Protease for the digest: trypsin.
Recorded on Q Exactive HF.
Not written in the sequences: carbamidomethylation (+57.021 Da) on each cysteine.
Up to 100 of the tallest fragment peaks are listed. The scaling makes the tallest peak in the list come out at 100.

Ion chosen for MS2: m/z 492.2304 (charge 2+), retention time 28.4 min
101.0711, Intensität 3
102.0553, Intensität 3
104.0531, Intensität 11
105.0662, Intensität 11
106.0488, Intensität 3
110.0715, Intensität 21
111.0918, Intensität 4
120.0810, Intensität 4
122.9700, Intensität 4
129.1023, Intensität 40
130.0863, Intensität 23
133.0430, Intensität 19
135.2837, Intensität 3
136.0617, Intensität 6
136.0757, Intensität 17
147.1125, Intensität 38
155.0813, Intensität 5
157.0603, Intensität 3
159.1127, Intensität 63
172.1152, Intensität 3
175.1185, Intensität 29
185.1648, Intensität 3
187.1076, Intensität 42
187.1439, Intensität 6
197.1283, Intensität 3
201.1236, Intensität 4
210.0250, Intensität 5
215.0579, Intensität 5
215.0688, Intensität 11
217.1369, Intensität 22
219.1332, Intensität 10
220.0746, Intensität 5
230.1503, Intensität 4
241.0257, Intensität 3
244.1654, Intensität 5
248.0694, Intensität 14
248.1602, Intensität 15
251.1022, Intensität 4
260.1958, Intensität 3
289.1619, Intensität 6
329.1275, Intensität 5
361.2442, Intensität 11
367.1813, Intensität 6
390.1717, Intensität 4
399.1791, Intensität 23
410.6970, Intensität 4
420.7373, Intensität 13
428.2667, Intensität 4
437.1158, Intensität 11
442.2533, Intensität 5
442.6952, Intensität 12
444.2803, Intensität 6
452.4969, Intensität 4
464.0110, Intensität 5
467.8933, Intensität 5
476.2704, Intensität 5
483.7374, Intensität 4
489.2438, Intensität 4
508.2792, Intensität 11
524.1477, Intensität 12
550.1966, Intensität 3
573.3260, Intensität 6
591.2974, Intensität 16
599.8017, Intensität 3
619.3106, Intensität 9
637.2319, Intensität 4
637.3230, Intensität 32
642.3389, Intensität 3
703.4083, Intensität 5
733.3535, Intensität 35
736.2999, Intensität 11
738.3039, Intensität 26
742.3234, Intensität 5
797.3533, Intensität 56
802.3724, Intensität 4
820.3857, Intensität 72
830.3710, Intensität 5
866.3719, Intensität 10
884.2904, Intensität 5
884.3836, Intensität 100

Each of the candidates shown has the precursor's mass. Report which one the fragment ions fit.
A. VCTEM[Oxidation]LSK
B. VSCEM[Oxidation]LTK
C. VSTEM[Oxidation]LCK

Answer: B
Ion types: b and y; matched: 4 for A, 11 for B and 6 for C.

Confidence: 0.99
Identified fragments: imm E = 102.06; imm M = 104.05; y1-18 = 129.10; y1-17 = 130.09; imm C(cam) = 133.04; y1 = 147.11; a2 = 159.11; b2 = 187.11; internal SC-28 = 220.07; y2-18 = 230.15; internal SC = 248.07; y2 = 248.16; b3-18 = 329.13; y3 = 361.24; y6-64^2 = 367.18; y6-18^2 = 390.17; y6^2 = 399.18; y7-64^2 = 410.70; internal CEM[Oxidation] = 437.12; y7^2 = 442.70; y4-64 = 444.28; y4 = 508.28; internal SCEM[Oxidation] = 524.15; internal CEM[Oxidation]L = 550.20; y5-64 = 573.33; y5-18 = 619.31; y5 = 637.32; y6-64 = 733.35; b6 = 736.30; y6 = 797.35; y7-64 = 820.39; y7-18 = 866.37; y7 = 884.38